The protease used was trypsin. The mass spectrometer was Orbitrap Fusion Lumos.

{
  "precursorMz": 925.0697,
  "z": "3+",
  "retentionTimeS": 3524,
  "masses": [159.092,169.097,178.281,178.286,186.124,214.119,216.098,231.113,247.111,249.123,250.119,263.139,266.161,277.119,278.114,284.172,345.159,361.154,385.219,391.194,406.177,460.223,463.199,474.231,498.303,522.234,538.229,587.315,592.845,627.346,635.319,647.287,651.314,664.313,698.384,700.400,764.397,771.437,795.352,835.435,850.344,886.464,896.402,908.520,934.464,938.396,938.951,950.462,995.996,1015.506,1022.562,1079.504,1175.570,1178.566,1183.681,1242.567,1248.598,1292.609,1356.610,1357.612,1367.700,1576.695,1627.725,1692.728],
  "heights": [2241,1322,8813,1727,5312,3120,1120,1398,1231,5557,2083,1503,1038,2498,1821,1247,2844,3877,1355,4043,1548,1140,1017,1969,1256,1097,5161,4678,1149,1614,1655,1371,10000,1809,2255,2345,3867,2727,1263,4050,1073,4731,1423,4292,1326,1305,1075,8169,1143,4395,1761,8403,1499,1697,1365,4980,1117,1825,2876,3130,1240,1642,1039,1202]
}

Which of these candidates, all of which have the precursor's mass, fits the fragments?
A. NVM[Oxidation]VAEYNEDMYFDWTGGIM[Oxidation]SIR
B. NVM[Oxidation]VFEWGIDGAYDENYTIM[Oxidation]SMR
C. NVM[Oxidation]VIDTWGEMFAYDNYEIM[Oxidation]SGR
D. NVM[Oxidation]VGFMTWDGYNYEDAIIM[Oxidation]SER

Answer: D

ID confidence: 0.99
Ions assigned:
| m/z | ion |
|---|---|
| 651.314 | y5 |
| 1079.504 | y9 |
| 950.462 | y8 |
| 186.124 | a2 |
| 538.229 | y4 |
| 1242.567 | y10 |
| 886.464 | y8-CH4SO |
| 587.315 | y5-CH4SO |
| 1015.506 | y9-CH4SO |
| 835.435 | y7 |
| 391.194 | y3 |
| 361.154 | b3 |
| 764.397 | y6 |
| 1357.612 | y11 isotope |
| 214.119 | b2 |
| 1356.610 | y11 |
| 771.437 | y7-CH4SO |
| 700.400 | y6-CH4SO |
| 159.092 | imm(W) |
| 250.119 | YN-CO internal |
| 474.231 | y4-CH4SO |
| 1292.609 | y11-CH4SO |
| 278.114 | YN internal |
| 664.313 | b6 |
| 1178.566 | y10-CH4SO |
| 1576.695 | y13 |
| 896.402 | b8 |
| 647.287 | b6-NH3 |
| 795.352 | b7 |
| 247.111 | VM[Oxidation] internal |
| 460.223 | b4 |
| 1627.725 | y14-CH4SO |